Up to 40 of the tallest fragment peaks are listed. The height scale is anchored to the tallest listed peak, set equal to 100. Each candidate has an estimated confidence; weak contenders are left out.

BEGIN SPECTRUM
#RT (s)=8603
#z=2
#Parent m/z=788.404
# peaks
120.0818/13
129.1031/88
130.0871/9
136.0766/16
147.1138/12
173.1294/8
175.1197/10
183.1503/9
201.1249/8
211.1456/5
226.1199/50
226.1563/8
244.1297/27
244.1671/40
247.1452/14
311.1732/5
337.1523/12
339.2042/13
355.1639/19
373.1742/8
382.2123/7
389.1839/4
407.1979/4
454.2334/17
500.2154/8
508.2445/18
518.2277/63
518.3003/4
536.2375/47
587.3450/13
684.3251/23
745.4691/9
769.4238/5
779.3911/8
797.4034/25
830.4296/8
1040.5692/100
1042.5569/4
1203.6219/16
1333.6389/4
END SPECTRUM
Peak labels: 129.1031: y1-H2O, 130.0871: y1-NH3, 136.0766: Y immonium, 147.1138: y1, 183.1503: internal PI-CO, 211.1456: internal PI, 226.1563: y2-H2O, 244.1297: internal DK, 244.1671: y2, 339.2042: internal PIQ, 355.1639: b3-H2O, 373.1742: b3, 407.1979: internal DKY, 454.2334: internal PIQD, 508.2445: a4, 518.2277: b4-H2O, 536.2375: b4, 587.3450: y5, 684.3251: internal PIQDTE, 779.3911: prec-H2O 2+, 830.4296: y7, 1040.5692: y9
Sequences that fit: {"[Acetyl]-SDKYPIQDTELPK": 0.99}
Modified residues: acetylation on the N-terminus; Monoisotopic mass: 1574.7828 Da; Backbone bonds with an ion: 6 of 12; From protein: Ectodysplasin-A receptor-associated adapter protein (EDARADD, Q8WWZ3); Residues the ladder does not order: S1-K3, P5-I6, Q7-D8, T9-L11

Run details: The sample analysed here came from Homo sapiens. The sample: material: cell line. Ion dissociation was performed by HCD.